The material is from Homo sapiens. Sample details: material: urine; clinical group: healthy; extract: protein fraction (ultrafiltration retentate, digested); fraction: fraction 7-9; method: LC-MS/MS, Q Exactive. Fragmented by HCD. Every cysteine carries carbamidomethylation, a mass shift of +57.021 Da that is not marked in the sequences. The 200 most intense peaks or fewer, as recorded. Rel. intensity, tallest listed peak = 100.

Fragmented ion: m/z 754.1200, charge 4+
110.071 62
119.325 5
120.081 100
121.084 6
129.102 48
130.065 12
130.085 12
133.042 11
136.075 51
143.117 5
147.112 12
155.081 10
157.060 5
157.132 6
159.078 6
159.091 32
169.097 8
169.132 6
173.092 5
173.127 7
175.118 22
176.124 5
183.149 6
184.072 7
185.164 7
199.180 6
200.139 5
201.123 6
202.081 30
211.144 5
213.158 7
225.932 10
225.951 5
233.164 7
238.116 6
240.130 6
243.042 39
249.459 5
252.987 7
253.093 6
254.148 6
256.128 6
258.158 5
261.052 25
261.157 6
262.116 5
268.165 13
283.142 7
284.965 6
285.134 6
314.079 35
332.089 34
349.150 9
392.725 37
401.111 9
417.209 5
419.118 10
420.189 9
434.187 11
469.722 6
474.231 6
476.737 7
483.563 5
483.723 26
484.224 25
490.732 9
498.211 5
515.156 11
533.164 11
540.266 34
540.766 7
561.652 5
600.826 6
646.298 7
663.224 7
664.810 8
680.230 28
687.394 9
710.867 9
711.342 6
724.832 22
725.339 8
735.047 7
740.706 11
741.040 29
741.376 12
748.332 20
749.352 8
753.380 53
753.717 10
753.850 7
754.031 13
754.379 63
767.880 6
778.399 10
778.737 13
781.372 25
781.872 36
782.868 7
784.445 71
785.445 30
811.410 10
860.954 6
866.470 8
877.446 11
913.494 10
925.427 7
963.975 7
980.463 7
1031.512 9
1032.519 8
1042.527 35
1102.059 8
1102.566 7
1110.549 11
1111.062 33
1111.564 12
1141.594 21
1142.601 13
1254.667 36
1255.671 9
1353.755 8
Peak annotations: [(147.112, "y1+"), (687.394, "y5+"), (784.445, "y6+"), (392.725, "y6++"), (913.494, "y7+"), (1042.527, "y8+"), (1141.594, "y9+"), (1254.667, "y10+"), (1353.755, "y11+"), (1031.512, "y17++"), (1110.549, "y19++"), (740.706, "y19+++"), (778.399, "y20+++"), (129.102, "y1-H2O+"), (130.085, "y1-NH3+"), (417.209, "y3-NH3+"), (1102.059, "y19-NH3++"), (133.042, "a1+"), (349.150, "int SNF"), (110.071, "imm(H)"), (120.081, "imm(F)"), (159.091, "imm(W)"), (121.084, "imm(F) M+1"), (778.737, "y20+++ M+1"), (785.445, "y6+ M+1"), (1102.566, "y19-NH3++ M+1"), (1142.601, "y9+ M+1"), (1255.671, "y10+ M+1")]
Sequences that fit:
1. CTASNFLGTATHDFHVIVEEPPRWTK [probable]
Share of listed intensity explained: 35%
Backbone bonds with an ion: 11 of 25
Taxon: Homo sapiens
Neutral mass: 3012.451 Da
Stretches of unproven order: C1-F6, G8-T9, A10-H15, P22-T25